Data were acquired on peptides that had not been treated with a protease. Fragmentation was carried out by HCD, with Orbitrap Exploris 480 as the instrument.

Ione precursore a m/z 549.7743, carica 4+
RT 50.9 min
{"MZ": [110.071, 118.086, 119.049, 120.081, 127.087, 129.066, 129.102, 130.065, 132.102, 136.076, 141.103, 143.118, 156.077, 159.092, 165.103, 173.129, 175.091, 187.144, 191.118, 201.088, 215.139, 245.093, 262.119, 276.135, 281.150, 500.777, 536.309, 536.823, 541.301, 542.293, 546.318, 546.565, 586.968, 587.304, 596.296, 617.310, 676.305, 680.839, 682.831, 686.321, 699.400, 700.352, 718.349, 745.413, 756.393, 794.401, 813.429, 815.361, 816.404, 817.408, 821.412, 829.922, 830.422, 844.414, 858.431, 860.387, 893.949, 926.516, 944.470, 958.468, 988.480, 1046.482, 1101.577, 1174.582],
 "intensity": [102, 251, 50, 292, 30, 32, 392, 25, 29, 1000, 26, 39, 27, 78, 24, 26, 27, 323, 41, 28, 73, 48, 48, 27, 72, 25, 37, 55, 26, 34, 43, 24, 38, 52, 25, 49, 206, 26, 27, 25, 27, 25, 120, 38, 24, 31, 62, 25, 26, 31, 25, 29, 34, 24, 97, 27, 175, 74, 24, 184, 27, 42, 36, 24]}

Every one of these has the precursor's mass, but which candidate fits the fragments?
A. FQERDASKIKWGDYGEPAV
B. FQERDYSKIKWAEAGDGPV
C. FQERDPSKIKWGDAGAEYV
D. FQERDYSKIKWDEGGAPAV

C, peptide FQERDPSKIKWGDAGAEYV. Matched b and y ions stand at 3 for A, 4 for B, 13 for C and 3 for D.

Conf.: 0.99
Labelled peaks: 118.086 = y1, 120.081 = F immonium, 129.066 = int AG, 136.076 = Y immonium, 159.092 = W immonium, 201.088 = int AE, 276.135 = b2, 281.150 = y2, 596.296 = b16(3+), 676.305 = b5, 794.401 = b13(2+), 821.412 = b14-NH3(2+), 829.922 = b14(2+), 830.422 = b14(2+)+i, 858.431 = b15(2+), 860.387 = b7, 893.949 = b16(2+), 958.468 = b17(2+), 988.480 = b8, 1101.577 = b9